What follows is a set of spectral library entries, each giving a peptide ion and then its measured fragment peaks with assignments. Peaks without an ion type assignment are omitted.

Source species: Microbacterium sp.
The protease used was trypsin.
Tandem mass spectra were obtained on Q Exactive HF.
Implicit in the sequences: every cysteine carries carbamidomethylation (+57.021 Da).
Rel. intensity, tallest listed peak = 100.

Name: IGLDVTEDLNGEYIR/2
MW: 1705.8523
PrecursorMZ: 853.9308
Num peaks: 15
171.113 31 b2
175.119 35 y1
284.197 11 b3
286.140 30 internal GLD
385.205 16 internal GLDV
399.223 31 b4
451.269 10 y3
637.332 9 y5
751.378 21 y6
864.454 27 y7
979.483 37 y8
1108.530 35 y9
1209.568 100 y10
1308.651 26 y11
1423.670 26 y12
Match probability: 0.99